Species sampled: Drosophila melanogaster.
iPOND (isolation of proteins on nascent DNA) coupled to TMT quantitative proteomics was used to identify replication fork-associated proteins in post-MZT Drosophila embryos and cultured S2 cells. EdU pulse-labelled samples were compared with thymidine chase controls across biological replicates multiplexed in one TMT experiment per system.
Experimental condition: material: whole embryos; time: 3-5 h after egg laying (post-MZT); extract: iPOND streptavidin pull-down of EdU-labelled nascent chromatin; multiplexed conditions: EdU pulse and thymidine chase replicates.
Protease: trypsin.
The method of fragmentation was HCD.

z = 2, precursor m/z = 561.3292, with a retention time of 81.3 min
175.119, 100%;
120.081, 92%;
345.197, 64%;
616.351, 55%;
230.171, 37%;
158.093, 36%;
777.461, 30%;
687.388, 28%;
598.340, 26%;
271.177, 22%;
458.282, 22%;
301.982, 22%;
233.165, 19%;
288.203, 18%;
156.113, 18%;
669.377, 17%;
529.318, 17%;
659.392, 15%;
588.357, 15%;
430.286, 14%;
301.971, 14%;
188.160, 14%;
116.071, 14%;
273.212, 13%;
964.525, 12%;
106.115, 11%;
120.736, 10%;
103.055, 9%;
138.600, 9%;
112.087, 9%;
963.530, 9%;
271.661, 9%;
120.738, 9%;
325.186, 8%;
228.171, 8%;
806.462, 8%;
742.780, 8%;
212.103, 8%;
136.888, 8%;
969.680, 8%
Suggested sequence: [TMT6plex]-DIASAFLR [99%]
Modified residues: a TMT 6/10/11-plex tag on the N-terminus
Molecular formula: C48[13C]4H85N12[15N]O14
Calculated mass: 1120.6443 Da
Precursor mass error: -0.4 ppm
Share of listed intensity explained: 71%
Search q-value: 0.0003
Observed mass: 1120.644 Da
Fragment ions: {"175.119": "y1+ +R", "288.203": "y2+ +L", "777.461": "y7+", "345.197": "b1+ +[TMT6plex]-D", "458.282": "b2+ +I", "529.318": "b3+ +A", "616.351": "b4+ +S", "687.388": "b5+ +A", "158.093": "y1-NH3+", "271.177": "y2-NH3+", "598.340": "b4-H2O+", "669.377": "b5-H2O+", "430.286": "a2+", "588.357": "a4+", "659.392": "a5+", "112.087": "R-NH3 immonium", "120.081": "F immonium", "230.171": "tag ion"}